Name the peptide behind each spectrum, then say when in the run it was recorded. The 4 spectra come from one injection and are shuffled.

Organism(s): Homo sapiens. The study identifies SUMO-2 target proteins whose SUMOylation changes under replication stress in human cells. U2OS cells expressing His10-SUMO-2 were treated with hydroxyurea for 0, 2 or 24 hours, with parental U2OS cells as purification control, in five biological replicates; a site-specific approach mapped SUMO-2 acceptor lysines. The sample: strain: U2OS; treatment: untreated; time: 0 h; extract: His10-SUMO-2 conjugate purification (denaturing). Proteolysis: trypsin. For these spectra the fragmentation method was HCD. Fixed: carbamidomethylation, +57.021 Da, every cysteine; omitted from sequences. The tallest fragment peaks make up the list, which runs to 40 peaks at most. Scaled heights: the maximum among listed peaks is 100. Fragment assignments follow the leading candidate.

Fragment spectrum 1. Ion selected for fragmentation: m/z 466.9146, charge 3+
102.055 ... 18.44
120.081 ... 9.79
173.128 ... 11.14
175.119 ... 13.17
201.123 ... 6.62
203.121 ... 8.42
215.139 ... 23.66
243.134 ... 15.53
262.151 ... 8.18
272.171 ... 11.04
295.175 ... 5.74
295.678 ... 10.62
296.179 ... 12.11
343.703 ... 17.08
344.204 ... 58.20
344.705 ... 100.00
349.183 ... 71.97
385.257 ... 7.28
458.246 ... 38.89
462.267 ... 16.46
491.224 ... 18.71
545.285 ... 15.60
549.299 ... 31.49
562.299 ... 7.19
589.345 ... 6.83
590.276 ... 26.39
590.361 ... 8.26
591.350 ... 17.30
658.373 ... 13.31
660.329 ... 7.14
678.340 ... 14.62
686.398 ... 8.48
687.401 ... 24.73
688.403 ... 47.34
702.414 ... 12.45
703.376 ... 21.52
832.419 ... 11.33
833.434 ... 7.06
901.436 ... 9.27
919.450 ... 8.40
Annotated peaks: a1 102.055, y1 175.119, y2 262.151, y3 349.183, y4 462.267, b4-18 491.224, y5 549.299, y6-18 660.329, y6 678.340, b6-18 703.376, b7-18 832.419, b8-18 919.450
Ranked matches:
* EELHVLESLSSR 0.99
RT: 62.7 min

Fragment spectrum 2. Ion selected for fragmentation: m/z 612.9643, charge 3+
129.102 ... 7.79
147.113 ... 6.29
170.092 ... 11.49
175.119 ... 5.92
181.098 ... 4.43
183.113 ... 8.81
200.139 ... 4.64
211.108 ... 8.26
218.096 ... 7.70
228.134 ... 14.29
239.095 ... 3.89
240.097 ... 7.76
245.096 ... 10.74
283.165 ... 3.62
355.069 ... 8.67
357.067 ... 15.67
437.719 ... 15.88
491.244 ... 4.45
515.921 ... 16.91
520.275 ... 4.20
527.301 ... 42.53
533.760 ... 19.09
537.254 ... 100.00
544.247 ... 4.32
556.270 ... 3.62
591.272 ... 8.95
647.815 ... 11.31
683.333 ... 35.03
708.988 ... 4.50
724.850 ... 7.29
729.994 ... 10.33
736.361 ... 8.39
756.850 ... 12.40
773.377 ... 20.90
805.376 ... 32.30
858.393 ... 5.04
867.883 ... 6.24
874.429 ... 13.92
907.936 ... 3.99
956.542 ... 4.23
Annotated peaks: y1 175.119, a2 200.139, b2-17 211.108, b2 228.134, y4^2 283.165, y9^2 533.760, y14^3 537.254, internal-PM[+15.9949]AID 544.247, y10^2 591.272, y11^2 647.815, y12^2 683.333, y13-64^2 724.850, y13^2 756.850, y14-64^2 773.377, y14^2 805.376
Ranked matches:
* LNPM[+15.9949]AIDSPAMDFSRR 0.99
RT: 65.6 min

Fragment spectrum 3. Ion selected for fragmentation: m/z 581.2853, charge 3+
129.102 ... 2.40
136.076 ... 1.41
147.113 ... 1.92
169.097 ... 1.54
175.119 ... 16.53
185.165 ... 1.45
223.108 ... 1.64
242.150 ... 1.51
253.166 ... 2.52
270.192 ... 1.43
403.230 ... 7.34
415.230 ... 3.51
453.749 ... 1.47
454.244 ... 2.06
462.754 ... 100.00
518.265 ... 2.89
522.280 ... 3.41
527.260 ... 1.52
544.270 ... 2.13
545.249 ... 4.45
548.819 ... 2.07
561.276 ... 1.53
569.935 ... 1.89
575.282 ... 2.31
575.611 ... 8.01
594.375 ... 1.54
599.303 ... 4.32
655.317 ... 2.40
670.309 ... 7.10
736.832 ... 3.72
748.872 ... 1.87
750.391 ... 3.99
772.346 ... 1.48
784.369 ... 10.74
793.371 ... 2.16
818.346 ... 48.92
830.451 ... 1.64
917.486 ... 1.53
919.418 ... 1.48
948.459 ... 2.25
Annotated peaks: y1 175.119, b2-17 253.166, b2 270.192, y3 403.230, y7-18^2 453.749, y7-17^2 454.244, y7^2 462.754, internal-DLRH 522.280, b9^2 544.270, b4 545.249, prec-18^3 575.282, prec-17^3 575.611, y10^2 599.303, y5 655.317, b11^2 670.309, y12^2 736.832, b13^2 784.369, b7 818.346
Ranked matches:
* LRCDSADLRHDIDR 0.99
RT: 30.1 min

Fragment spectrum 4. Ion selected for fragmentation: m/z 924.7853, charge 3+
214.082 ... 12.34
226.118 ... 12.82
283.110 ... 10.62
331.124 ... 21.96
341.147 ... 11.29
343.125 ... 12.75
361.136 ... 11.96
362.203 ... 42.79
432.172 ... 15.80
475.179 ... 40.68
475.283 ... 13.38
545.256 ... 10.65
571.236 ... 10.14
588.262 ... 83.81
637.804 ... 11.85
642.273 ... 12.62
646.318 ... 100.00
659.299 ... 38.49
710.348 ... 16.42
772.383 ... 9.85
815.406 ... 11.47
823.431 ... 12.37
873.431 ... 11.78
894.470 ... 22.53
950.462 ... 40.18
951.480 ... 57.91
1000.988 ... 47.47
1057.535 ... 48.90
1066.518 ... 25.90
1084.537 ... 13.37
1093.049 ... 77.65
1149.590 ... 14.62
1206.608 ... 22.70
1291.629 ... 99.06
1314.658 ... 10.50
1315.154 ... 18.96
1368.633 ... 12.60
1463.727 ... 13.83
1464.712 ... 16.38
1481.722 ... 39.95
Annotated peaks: b2-18 214.082, internal-PQ 226.118, internal-SEN 331.124, internal-PQD 341.147, b3-18 343.125, b3 361.136, y3 362.203, b4 475.179, y4 475.283, b5-17 571.236, b5 588.262, y12-17^2 637.804, b6-17 642.273, y12^2 646.318, b6 659.299, b7 772.383, b8 873.431, y8 894.470, y18^2 950.462, y19^2 1000.988, y20^2 1057.535, y10 1066.518, y21-17^2 1084.537, y21^2 1093.049, y22^2 1149.590, y23^2 1206.608, y12 1291.629, y25^2 1314.658, y25^2+i 1315.154, b13 1368.633, b14 1481.722
Ranked matches:
* [+43.0058]-TSENLALTGVDHSLPQDGSNAFISQK 0.99
RT: 88.0 min